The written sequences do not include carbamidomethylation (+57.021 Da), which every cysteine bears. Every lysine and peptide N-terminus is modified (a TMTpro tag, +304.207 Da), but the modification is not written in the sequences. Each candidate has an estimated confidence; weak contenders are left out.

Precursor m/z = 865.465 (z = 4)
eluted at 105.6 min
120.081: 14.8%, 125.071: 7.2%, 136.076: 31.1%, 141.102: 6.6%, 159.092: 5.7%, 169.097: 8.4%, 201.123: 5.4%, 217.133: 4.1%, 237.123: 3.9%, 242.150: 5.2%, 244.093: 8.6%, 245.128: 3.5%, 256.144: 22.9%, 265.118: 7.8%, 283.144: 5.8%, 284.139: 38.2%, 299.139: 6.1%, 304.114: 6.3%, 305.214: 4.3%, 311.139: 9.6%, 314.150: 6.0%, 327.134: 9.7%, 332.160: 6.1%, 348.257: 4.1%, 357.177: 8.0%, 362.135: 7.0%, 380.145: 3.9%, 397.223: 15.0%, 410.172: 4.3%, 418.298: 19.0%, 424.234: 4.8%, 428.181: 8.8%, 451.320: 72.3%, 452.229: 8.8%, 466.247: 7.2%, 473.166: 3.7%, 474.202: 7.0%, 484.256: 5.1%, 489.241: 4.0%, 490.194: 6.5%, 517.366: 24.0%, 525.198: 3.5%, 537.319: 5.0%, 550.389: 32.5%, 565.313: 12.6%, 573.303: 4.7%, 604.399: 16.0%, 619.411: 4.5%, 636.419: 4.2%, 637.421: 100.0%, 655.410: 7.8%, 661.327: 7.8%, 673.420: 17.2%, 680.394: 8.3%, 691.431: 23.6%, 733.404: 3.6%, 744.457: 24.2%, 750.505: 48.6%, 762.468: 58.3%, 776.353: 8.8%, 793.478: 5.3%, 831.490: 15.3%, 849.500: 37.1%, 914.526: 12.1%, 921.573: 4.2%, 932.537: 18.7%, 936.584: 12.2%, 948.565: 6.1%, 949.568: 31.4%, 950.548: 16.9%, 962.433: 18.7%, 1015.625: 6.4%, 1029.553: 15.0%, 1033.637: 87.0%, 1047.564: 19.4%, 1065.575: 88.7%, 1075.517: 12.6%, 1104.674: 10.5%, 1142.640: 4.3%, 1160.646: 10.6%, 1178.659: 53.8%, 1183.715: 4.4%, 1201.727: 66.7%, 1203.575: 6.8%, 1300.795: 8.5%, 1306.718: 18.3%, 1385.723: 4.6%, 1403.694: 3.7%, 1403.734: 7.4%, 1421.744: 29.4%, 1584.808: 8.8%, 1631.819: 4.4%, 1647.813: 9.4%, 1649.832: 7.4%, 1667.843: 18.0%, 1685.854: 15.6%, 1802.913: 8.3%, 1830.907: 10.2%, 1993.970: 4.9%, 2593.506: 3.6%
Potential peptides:
  IVSSASTDLQDYTYYFVPAPWLSVK - 99%
Mods: only the fixed ones
Bond coverage: 22 of 24
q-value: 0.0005
Source protein: AP-2 complex subunit alpha (Ap2a1, A0A8I6A4J2)
Protein positions: 271-295
Organism: Rattus norvegicus
Residues the ladder does not order: Y14-F16
Fragment ions: 120.081 imm F, 136.076 imm Y, 141.102 internal PA-CO, 159.092 imm W, 169.097 internal PA, 201.123 internal LS, 237.123 internal YT-CO, 242.150 internal LQ, 244.093 internal QD, 256.144 internal PW-CO, 265.118 internal YT, 283.144 internal YF-CO, 284.139 internal PW, 299.139 internal YY-CO, 304.114 internal STD, 305.214 cleaved tag, 311.139 internal YF, 327.134 internal YY, 357.177 internal DLQ, 362.135 internal DYT-H2O, 380.145 internal DYT, 397.223 internal PWL, 410.172 internal YTY-H2O, 418.298 b1+, 428.181 internal YTY, 451.320 y1+, 452.229 internal PAPW, 474.202 internal YYF, 484.256 internal PWLS, 517.366 b2+, 550.389 y2+, 565.313 internal PAPWL, 604.399 b3+, 619.411 y3-H2O+, 637.421 y3+, 673.420 b4-H2O+, 691.431 b4+, 744.457 b5-H2O+, 750.505 y4+, 762.468 b5+, 831.490 b6-H2O+, 849.500 b6+, 932.537 b7-H2O+, 936.584 y5+, 950.548 b7+, 1015.625 y6-H2O+, 1033.637 y6+, 1047.564 b8-H2O+, 1065.575 b8+, 1104.674 y7+, 1160.646 b9-H2O+, 1178.659 b9+, 1183.715 y8-H2O+, 1201.727 y8+, 1300.795 y9+, 1306.718 b10+, 1403.734 b11-H2O+, 1421.744 b11+, 1584.808 b12+, 1667.843 b13-H2O+, 1685.854 b13+, 1830.907 b14-H2O+, 1993.970 b15-H2O+

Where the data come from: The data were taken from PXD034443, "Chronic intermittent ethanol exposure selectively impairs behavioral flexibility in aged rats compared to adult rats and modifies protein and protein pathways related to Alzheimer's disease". The sample comes from Rattus norvegicus. Experimental condition: material: hippocampus; time: aged (70 weeks old at start); tmt mix: ethanol gavage and water gavage rats; fraction: 5. Proteins were proteolysed with trypsin. The peptides were measured on Q Exactive HF.